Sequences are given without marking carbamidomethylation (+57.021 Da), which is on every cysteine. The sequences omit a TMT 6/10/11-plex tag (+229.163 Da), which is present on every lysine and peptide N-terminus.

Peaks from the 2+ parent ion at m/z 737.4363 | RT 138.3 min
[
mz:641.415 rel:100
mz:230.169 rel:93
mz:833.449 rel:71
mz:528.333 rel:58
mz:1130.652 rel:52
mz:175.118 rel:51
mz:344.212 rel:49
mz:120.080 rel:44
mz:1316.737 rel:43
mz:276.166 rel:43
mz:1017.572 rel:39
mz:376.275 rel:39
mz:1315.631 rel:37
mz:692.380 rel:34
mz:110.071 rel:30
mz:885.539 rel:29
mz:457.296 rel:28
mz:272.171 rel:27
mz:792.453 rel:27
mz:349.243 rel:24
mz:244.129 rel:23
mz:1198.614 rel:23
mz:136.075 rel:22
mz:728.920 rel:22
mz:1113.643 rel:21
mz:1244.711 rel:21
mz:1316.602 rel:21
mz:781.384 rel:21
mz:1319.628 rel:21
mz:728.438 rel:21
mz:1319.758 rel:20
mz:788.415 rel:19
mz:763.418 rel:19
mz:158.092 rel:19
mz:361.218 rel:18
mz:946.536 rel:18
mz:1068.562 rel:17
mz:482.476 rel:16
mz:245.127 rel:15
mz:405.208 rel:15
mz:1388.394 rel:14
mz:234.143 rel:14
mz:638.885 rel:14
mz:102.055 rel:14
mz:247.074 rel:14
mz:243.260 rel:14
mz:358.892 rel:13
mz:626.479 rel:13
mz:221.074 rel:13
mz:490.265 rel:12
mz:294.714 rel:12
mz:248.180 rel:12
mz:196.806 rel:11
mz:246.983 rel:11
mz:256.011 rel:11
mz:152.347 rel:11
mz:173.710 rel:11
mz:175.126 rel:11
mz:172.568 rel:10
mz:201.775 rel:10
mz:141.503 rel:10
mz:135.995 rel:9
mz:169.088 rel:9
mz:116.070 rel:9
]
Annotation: b4 = 641.415 | cleaved tag = 230.169 | y7 = 833.449 | b3 = 528.333 | y10 = 1130.652 | y1 = 175.118 | b1 = 344.212 | imm F = 120.080 | y9 = 1017.572 | b6 = 885.539 | b2 = 457.296 | parent-NH3(2+) = 728.920 | b8 = 1113.643 | y1-NH3 = 158.092 | y3 = 361.218 | y8 = 946.536 | y2-NH3 = 245.127 | imm E = 102.055 | y4 = 490.265
Candidates, best first:
  NLALPFVEVSR, probability 99%
Molecular formula: C65[13C]4H113N16[15N]O18 | Explained intensity: 47% | Backbone bonds with an ion: 8 of 10 | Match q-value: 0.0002 | Protein match: Indoleamine 2,3-dioxygenase 2 (IDO2, A0ABI7ZW71) | Taxon: Felis catus

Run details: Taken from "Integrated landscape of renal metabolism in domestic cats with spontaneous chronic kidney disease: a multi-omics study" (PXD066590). The sample was obtained from Felis catus. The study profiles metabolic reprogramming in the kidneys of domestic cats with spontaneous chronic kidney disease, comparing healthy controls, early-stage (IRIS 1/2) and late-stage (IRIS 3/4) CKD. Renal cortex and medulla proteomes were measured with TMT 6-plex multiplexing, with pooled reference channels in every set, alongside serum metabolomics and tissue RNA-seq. Sample conditions: material: kidney cortex. Proteolysis was carried out with trypsin. Data acquired on Orbitrap Fusion Lumos.